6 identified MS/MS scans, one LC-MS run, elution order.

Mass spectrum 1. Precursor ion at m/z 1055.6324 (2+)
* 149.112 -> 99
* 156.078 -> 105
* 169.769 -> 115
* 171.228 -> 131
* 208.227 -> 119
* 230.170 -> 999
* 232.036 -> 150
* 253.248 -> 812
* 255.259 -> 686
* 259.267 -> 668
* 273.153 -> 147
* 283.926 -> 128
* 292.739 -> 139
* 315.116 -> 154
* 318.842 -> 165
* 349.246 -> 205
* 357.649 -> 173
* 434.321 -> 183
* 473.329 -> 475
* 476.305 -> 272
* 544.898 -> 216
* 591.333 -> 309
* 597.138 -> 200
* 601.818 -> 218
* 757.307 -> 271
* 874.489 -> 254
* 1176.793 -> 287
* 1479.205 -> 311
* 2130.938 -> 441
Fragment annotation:
230.170  whole tag
349.246  a1
473.329  y2
476.305  b2
591.333  b3
874.489  b6-H2O
Suggested sequence: [TMT6plex]-FVDTVTPQYK[TMT6plex]PK[TMT6plex]
How sure: very likely
Protein: ATP synthase subunit d, mitochondrial (KIW84_065019, A0A9D4WBT4); Neutral mass: 2109.250 Da

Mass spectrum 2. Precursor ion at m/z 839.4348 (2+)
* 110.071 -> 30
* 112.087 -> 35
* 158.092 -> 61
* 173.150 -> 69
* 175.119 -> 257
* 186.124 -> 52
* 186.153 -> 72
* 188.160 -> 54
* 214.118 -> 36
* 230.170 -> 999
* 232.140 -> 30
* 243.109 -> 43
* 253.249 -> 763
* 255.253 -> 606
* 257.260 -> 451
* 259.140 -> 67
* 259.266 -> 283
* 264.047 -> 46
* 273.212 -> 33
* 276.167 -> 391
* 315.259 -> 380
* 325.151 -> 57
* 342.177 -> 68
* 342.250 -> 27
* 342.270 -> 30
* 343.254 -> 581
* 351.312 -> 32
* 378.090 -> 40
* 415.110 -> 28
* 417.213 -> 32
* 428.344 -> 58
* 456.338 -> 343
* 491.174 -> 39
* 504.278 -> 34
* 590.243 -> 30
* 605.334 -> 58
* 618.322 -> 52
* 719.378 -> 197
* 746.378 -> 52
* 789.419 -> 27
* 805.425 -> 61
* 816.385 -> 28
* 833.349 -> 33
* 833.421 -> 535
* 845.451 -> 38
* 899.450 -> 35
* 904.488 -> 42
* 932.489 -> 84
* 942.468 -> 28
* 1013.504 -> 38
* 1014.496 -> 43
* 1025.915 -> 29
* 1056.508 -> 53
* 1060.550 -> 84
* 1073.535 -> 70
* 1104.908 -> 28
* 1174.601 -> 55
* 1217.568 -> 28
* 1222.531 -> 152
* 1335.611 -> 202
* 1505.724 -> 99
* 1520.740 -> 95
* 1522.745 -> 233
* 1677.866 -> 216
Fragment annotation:
112.087  imm. R-NH3
158.092  y1-NH3
175.119  y1
186.124  internal NV-CO
214.118  internal NV
230.170  whole tag
243.109  internal QN
259.140  y2-NH3
264.047  internal C[+45.9877]N
276.167  y2
315.259  a1
342.177  internal NVQ
343.254  b1
378.090  internal C[+45.9877]NN
428.344  a2
456.338  b2
491.174  internal LC[+45.9877]NN
504.278  y4
605.334  b3
618.322  y5
719.378  b4
746.378  y6
805.425  a5
833.421  b5
845.451  y7
904.488  a6
932.489  b6
942.468  y8-NH3
1056.508  y9-NH3
1060.550  b7
1073.535  y9
1174.601  b8
1222.531  y10
1335.611  y11
1677.866  precursor
Suggested sequence: [+229.1629]-LLC[+45.9877]NNVQNVETR
How sure: very likely
Protein: UspA domain-containing protein (KIW84_064127, A0A9D4WD51); Neutral mass: 1676.855 Da

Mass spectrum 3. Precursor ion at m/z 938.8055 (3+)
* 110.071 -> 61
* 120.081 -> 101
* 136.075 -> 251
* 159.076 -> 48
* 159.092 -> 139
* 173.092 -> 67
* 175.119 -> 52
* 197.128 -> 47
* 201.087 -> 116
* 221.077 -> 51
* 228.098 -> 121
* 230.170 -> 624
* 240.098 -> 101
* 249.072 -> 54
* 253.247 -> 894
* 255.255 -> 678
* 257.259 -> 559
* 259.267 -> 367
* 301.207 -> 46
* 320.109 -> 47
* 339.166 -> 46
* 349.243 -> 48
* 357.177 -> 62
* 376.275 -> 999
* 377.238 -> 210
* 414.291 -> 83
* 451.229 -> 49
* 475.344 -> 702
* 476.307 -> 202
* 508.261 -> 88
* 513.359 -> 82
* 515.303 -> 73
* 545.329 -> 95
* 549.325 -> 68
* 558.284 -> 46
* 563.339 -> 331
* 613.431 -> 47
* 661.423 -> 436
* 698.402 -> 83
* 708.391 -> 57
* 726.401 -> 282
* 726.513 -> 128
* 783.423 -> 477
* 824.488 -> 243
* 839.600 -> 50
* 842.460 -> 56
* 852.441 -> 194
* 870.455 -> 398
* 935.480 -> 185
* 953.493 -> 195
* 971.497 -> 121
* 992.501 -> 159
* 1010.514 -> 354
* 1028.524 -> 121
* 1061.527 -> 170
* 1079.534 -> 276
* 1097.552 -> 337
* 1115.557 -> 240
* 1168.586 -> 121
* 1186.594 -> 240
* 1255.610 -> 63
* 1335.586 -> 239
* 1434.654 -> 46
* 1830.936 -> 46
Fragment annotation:
120.081  imm. F
136.075  imm. Y
159.076  internal TG
159.092  imm. W
173.092  internal AE-CO
201.087  internal AE
221.077  internal C[+45.9877]V-CO
230.170  whole tag
249.072  internal C[+45.9877]V
320.109  internal AC[+45.9877]V
349.243  a1
357.177  internal QLD
376.275  y1
377.238  b1
475.344  y2
476.307  b2
545.329  b3-H2O
563.339  b3
661.423  y3
698.402  a4
708.391  b4-H2O
726.401  b4
783.423  b5
824.488  y4
842.460  a6
852.441  b6-H2O
870.455  b6
953.493  b7-H2O
971.497  b7
1010.514  b8-H2O
1028.524  b8
1097.552  b9-H2O
1115.557  b9
1168.586  b10-H2O
1186.594  b10
1335.586  b11
1434.654  b12
Suggested sequence: [+229.1629]-FVSYGSTGSAC[+45.9877]VAEQLDYWVK[+229.1629]
How sure: very likely
Protein: argininosuccinate lyase (KIW84_051596, A0A9D5AG87); Neutral mass: 2813.395 Da

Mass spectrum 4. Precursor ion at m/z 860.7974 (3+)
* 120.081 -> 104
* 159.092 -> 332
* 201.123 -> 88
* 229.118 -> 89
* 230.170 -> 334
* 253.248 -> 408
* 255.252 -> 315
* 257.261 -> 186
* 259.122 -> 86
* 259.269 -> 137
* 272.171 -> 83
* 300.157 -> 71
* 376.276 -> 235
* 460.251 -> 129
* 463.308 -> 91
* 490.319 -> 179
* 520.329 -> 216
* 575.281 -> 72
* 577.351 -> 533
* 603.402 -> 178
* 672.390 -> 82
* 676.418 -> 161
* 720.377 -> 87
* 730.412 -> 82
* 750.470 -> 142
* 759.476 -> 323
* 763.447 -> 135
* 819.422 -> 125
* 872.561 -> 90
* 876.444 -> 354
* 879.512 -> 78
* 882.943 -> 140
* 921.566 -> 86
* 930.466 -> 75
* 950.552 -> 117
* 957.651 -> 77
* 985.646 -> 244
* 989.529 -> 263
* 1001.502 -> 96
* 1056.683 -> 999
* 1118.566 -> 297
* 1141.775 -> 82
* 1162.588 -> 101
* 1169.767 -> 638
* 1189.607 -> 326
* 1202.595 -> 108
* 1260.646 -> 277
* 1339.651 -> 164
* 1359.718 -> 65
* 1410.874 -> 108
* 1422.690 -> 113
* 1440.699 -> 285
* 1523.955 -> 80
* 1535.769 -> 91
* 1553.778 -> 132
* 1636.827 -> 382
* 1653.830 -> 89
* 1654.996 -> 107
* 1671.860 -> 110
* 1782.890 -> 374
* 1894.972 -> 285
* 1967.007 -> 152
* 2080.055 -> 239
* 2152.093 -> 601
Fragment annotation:
120.081  imm. F
230.170  whole tag
300.157  internal GLE
376.276  y1
490.319  y2
603.402  y3
672.390  b4
750.470  y4
819.422  b5
876.444  b6
879.512  y5
950.552  y6
989.529  b7
1118.566  b8
1189.607  b9
1260.646  b10
1359.718  b11
Suggested sequence: [TMT6plex]-LSNQM[Oxidation]GLEAAVEAAAEFLNK[TMT6plex]
How sure: near certain
Neutral mass: 2579.370 Da

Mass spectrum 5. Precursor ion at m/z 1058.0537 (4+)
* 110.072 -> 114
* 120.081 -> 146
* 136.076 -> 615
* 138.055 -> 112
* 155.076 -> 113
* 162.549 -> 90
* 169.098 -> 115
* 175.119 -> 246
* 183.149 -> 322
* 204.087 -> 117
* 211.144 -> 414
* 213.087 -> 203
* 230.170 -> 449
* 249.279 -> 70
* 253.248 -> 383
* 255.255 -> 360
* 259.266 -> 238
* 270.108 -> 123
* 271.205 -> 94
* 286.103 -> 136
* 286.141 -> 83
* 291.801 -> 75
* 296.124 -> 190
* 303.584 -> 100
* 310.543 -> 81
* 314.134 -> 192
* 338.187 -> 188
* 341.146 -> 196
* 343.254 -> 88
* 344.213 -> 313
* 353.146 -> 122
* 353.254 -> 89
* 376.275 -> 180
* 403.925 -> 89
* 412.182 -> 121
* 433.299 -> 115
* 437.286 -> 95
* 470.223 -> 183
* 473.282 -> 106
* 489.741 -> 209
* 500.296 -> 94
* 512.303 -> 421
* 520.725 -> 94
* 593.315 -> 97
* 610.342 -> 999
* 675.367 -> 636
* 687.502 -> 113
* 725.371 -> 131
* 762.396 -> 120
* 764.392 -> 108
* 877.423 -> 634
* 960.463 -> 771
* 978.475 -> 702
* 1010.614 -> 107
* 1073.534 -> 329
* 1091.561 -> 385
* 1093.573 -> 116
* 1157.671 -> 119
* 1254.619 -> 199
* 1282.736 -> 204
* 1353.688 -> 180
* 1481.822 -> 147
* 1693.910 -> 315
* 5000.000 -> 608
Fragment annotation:
110.072  imm. H
120.081  imm. F
136.076  imm. Y
169.098  internal PA
175.119  y1
183.149  internal PL-CO
211.144  internal PL
213.087  internal PD
230.170  whole tag
270.108  internal GPD
296.124  internal PDT-H2O
314.134  internal PDT
341.146  internal PDQ
344.213  b1
412.182  internal PDQA
473.282  y5
512.303  b3
593.315  y6-NH3
610.342  y6
675.367  b4
725.371  y7
762.396  b5
877.423  b6
960.463  b7-H2O
978.475  b7
1091.561  b8
1254.619  b9
1282.736  y12
1353.688  b10
1481.822  y14
1693.910  y16
Suggested sequence: [TMT6plex]-NPAYSDTLYVAPLIGPDTVSTMPDQALLAFIDHGAVAR
How sure: very likely
Protein: Transaldolase (KIW84_036279, A0A9D5B6T3); Neutral mass: 4228.186 Da

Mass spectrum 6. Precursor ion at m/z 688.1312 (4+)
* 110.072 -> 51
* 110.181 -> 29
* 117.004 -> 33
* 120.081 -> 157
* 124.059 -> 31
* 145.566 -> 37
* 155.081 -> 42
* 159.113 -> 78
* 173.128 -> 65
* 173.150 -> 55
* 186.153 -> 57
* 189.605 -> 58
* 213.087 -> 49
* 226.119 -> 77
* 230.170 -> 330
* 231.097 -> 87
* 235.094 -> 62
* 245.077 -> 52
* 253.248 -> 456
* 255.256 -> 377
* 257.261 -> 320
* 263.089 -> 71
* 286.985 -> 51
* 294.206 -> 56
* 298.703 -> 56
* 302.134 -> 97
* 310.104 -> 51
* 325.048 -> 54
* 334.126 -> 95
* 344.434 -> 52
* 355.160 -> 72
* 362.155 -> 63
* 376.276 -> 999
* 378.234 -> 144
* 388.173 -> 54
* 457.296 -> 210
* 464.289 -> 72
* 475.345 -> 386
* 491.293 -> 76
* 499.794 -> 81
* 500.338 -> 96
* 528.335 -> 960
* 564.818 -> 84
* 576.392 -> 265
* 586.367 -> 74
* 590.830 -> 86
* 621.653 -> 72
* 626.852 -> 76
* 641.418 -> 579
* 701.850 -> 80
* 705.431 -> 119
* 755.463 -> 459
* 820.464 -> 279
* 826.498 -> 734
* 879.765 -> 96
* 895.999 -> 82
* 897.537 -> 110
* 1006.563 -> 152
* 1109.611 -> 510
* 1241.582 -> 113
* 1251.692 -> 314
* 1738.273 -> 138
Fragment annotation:
213.087  internal TE-H2O
230.170  whole tag
231.097  internal TE
235.094  internal C[+45.9877]L-CO
245.077  internal DE
263.089  internal C[+45.9877]L
302.134  internal ATE
334.126  internal AC[+45.9877]L
362.155  internal C[+45.9877]LV
376.276  y1
457.296  b2
475.345  y2
500.338  a3
528.335  b3
576.392  y3
641.418  b4
705.431  y4
755.463  b5
820.464  y5
826.498  b6
897.537  b7
1006.563  y7
1109.611  b9-H2O
1251.692  b11-H2O
Suggested sequence: [+229.1629]-INAINAATEAAC[+45.9877]LVLSVDETVK[+229.1629]
How sure: very likely
Protein: T-complex protein 1 subunit eta (KIW84_020727, A0A9D4YAC2); Neutral mass: 2748.496 Da

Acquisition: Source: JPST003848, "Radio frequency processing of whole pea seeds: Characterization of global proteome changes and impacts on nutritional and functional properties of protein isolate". The sample material stems from Lathyrus oleraceus subsp. oleraceus. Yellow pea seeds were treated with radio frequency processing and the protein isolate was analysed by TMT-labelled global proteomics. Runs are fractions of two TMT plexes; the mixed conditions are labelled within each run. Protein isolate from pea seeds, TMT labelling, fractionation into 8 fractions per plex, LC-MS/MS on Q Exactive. Sample details: material: seed protein isolate. Peptides were generated by digestion with trypsin. Instrument of acquisition: Q Exactive.